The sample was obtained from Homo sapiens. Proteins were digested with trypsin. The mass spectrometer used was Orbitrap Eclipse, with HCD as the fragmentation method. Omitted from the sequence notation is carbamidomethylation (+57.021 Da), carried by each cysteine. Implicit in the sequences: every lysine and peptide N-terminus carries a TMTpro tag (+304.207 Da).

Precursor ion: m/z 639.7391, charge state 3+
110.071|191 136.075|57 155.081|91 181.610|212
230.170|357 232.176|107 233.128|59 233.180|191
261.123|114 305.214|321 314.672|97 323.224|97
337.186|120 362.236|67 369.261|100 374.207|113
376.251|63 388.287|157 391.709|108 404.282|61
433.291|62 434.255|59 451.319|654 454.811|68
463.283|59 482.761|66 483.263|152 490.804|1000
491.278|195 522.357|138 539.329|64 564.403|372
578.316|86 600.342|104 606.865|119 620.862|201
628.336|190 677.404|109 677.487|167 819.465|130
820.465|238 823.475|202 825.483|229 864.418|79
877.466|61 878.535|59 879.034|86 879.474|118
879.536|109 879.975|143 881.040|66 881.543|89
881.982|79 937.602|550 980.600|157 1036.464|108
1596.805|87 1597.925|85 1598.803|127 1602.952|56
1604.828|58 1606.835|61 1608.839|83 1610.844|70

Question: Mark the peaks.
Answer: 451.319 is y1+; 564.403 is y2+; 677.487 is y3+; 937.602 is y5+; 369.261 is b1++; 433.291 is b2++; 980.600 is b3+; 490.804 is b3++; 539.329 is b4++; 620.862 is b5++; 677.404 is b6++; 374.207 is PYL internal; 136.075 is immonium Y; 305.214 is tag ion

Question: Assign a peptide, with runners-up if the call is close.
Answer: KQDPYLLK, firm

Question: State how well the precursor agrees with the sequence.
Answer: Calculated m/z: 639.7378; error: +2.0 ppm.